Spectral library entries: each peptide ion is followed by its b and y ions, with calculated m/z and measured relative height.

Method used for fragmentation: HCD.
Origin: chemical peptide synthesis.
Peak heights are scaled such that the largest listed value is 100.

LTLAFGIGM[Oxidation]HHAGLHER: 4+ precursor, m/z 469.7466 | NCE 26
175.12 (rel. int. 7) "y1"
215.14 (rel. int. 58) "b2"
221.11 (rel. int. 1) "y3++"
304.16 (rel. int. 1) "y2"
306.17 (rel. int. 1) "y5++"
341.69 (rel. int. 2) "y6++"
387.52 (rel. int. 1) "y10+++"
399.26 (rel. int. 3) "b4"
410.21 (rel. int. 4) "y7++"
425.21 (rel. int. 6) "y11+++"
441.22 (rel. int. 5) "y3"
444.22 (rel. int. 24) "y12+++"
478.74 (rel. int. 7) "y8++"
479.26 (rel. int. 4) "b14+++"
493.24 (rel. int. 78) "y13+++"
516.92 (rel. int. 39) "y14+++"
552.26 (rel. int. 5) "y9++"
554.30 (rel. int. 1) "y4"
554.62 (rel. int. 23) "y15+++"
580.77 (rel. int. 62) "y10++"
588.30 (rel. int. 10) "y16+++"
611.33 (rel. int. 9) "y5"
637.31 (rel. int. 23) "y11++"
665.83 (rel. int. 100) "y12++"
682.36 (rel. int. 11) "y6"
739.36 (rel. int. 91) "y13++"
774.88 (rel. int. 57) "y14++"
819.42 (rel. int. 7) "y7"
956.48 (rel. int. 1) "y8"

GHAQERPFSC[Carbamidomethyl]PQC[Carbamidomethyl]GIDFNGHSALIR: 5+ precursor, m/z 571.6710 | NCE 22
175.12 (rel. int. 2) "y1"
195.09 (rel. int. 3) "b2"
266.12 (rel. int. 1) "b3"
288.20 (rel. int. 1) "y2"
377.20 (rel. int. 1) "y10+++"
390.84 (rel. int. 1) "b10+++"
401.29 (rel. int. 1) "y3"
414.89 (rel. int. 2) "y11+++"
423.19 (rel. int. 1) "b11+++"
434.24 (rel. int. 3) "y8++"
462.23 (rel. int. 3) "b8++"
465.88 (rel. int. 17) "b12+++"
472.32 (rel. int. 1) "y4"
487.24 (rel. int. 10) "y13+++"
505.74 (rel. int. 7) "b9++"
507.78 (rel. int. 8) "y9++"
519.22 (rel. int. 11) "b13+++"
523.23 (rel. int. 1) "b5"
538.23 (rel. int. 2) "b14+++"
559.36 (rel. int. 3) "y5"
562.28 (rel. int. 15) "y15+++"
565.29 (rel. int. 71) "y10++"
575.92 (rel. int. 1) "b15+++"
585.76 (rel. int. 100) "b10++"
615.62 (rel. int. 1) "y16+++"
621.83 (rel. int. 16) "y11++"
634.29 (rel. int. 4) "b11++"
650.34 (rel. int. 72) "y12++"
679.33 (rel. int. 1) "b6"
696.42 (rel. int. 1) "y6"
698.31 (rel. int. 27) "b12++"
730.36 (rel. int. 67) "y13++"
753.44 (rel. int. 2) "y7"
778.33 (rel. int. 4) "b13++"
794.39 (rel. int. 2) "y14++"
806.84 (rel. int. 12) "b14++"
842.91 (rel. int. 2) "y15++"
867.48 (rel. int. 1) "y8"
923.45 (rel. int. 1) "b8"
1014.55 (rel. int. 1) "y9"
1129.57 (rel. int. 1) "y10"

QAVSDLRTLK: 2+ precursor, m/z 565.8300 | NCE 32
147.11 (rel. int. 25) "y1"
200.10 (rel. int. 43) "b2"
260.20 (rel. int. 5) "y2"
299.17 (rel. int. 24) "b3"
315.72 (rel. int. 10) "y5++"
361.24 (rel. int. 5) "y3"
373.23 (rel. int. 3) "y6++"
386.20 (rel. int. 2) "b4"
416.75 (rel. int. 20) "y7++"
436.24 (rel. int. 1) "b8++"
466.28 (rel. int. 18) "y8++"
492.78 (rel. int. 24) "b9++"
501.23 (rel. int. 2) "b5"
501.80 (rel. int. 9) "y9++"
517.35 (rel. int. 11) "y4"
630.43 (rel. int. 77) "y5"
745.46 (rel. int. 27) "y6"
770.42 (rel. int. 1) "b7"
832.49 (rel. int. 100) "y7"
871.46 (rel. int. 2) "b8"
931.56 (rel. int. 77) "y8"
984.55 (rel. int. 7) "b9"
1002.59 (rel. int. 19) "y9"

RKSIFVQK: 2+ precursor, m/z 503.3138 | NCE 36
147.11 (rel. int. 84) "y1"
275.17 (rel. int. 22) "y2"
485.32 (rel. int. 9) "b4"
632.39 (rel. int. 100) "b5"
731.46 (rel. int. 91) "b6"

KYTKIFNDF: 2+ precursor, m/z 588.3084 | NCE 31
166.09 (rel. int. 71) "y1"
281.11 (rel. int. 63) "y2"
292.17 (rel. int. 27) "b2"
393.21 (rel. int. 43) "b3"
395.16 (rel. int. 24) "y3"
505.77 (rel. int. 74) "b8++"
521.31 (rel. int. 25) "b4"
542.22 (rel. int. 19) "y4"
634.39 (rel. int. 24) "b5"
655.31 (rel. int. 14) "y5"
781.46 (rel. int. 22) "b6"
783.40 (rel. int. 33) "y6"
884.45 (rel. int. 100) "y7"
895.50 (rel. int. 29) "b7"
1010.53 (rel. int. 19) "b8"
1047.51 (rel. int. 83) "y8"

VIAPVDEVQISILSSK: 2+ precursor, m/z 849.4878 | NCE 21
147.11 (rel. int. 1) "y1"
213.16 (rel. int. 13) "b2"
234.14 (rel. int. 1) "y2"
284.20 (rel. int. 13) "b3"
321.18 (rel. int. 4) "y3"
381.25 (rel. int. 1) "b4"
434.26 (rel. int. 3) "y4"
480.32 (rel. int. 2) "b5"
547.34 (rel. int. 1) "y5"
595.34 (rel. int. 1) "b6"
634.38 (rel. int. 5) "y6"
707.89 (rel. int. 100) "y13++"
724.39 (rel. int. 2) "b7"
743.41 (rel. int. 64) "y14++"
747.46 (rel. int. 2) "y7"
799.95 (rel. int. 1) "y15++"
823.46 (rel. int. 2) "b8"
875.52 (rel. int. 5) "y8"
951.51 (rel. int. 1) "b9"
974.59 (rel. int. 3) "y9"
1064.60 (rel. int. 2) "b10"
1103.63 (rel. int. 2) "y10"
1151.63 (rel. int. 1) "b11"
1218.66 (rel. int. 5) "y11"
1264.71 (rel. int. 1) "b12"
1317.73 (rel. int. 1) "y12"
1377.80 (rel. int. 1) "b13"
1414.78 (rel. int. 17) "y13"
1485.82 (rel. int. 6) "y14"